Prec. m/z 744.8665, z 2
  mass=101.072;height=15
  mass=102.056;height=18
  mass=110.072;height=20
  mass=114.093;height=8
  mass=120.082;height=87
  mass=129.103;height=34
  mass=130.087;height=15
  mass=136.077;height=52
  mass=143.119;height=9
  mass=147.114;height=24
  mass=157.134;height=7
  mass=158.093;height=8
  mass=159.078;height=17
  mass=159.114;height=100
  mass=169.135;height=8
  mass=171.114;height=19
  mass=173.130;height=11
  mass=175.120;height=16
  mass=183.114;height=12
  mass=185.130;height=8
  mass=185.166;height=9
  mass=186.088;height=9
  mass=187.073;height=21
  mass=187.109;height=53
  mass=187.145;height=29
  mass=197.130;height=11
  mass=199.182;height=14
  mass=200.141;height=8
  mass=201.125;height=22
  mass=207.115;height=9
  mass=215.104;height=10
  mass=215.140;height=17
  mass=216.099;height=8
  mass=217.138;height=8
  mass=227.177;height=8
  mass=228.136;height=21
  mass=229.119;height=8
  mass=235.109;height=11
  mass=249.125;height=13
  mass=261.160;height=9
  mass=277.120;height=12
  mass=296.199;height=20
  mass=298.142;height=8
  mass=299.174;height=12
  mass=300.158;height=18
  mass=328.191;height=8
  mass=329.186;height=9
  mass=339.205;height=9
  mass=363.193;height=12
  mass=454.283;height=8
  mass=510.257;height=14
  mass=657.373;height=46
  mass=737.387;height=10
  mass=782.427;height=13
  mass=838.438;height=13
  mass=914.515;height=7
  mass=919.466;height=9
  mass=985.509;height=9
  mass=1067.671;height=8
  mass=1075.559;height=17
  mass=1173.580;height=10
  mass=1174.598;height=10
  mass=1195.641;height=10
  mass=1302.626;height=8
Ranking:
#1 SVESTFTNLFSEK	secure
Mods: none; Formula: C66H101N15O24; Theoretical neutral mass: 1487.7144 Da; Matched intensity: 39%; Protein match: Sulfite reductase [NADPH] subunit beta (ECM17, A0A1D8PHL8); Position in protein: 28-40; Taxon: Candida albicans; Neutral mass: 1487.718 Da
Assignments:
102.06	immonium E
120.08	immonium F
129.10	y1-H2O
130.09	y1-NH3
147.11	y1
159.11	a2
187.11	b2
298.14	b3-H2O
329.19	internal-TNL
363.19	y3
510.26	y4
737.39	y6
838.44	y7
985.51	y8
1173.58	y10
1302.63	y11

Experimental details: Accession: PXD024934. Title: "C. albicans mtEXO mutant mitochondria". The sample is from Candida albicans. Experimental condition: material: isolated mitochondria; extract: FASP trypsin digest. Digestion: trypsin. Fragment spectra were generated by HCD and measured on LTQ Orbitrap Elite.